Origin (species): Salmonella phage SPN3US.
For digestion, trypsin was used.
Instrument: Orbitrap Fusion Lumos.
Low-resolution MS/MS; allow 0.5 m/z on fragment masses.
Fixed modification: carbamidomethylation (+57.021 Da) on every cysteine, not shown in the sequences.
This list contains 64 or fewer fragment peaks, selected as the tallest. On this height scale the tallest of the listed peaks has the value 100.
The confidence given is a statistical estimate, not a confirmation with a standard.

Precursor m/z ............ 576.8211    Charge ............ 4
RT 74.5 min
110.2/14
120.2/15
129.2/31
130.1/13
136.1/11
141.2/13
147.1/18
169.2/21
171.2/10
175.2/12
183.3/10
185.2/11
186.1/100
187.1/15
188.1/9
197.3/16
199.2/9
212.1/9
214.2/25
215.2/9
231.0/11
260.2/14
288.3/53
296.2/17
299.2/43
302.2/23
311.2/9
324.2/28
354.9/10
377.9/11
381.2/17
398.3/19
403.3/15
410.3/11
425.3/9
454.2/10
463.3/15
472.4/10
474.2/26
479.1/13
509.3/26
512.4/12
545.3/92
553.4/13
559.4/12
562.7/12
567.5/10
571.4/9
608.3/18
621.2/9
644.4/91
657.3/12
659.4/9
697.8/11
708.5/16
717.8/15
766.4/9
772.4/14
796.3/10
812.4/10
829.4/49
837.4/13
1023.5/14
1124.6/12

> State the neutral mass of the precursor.
2303.255 Da, where the mass equals 4 times (m/z − 1.00728).

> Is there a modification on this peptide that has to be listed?
No, none to report.

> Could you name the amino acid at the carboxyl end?
Lysine, K.

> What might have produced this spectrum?
1. NVDDALKNPNVTSVEHVIVLK, 0.99

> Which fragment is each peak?
110.2 -> Imm-H, 129.2 -> y_1-H2O, 147.1 -> y_1, 186.1 -> a_2, 214.2 -> b_2, 260.2 -> y_2, 311.2 -> b_3-H2O, 354.9 -> y_6++, 472.4 -> y_4, 479.1 -> y_13+++, 512.4 -> y_9++, 553.4 -> y_5-H2O, 562.7 -> y_10++, 571.4 -> y_5, 621.2 -> y_17+++, 708.5 -> y_6, 717.8 -> y_13++, 837.4 -> y_7, 1023.5 -> y_9, 1124.6 -> y_10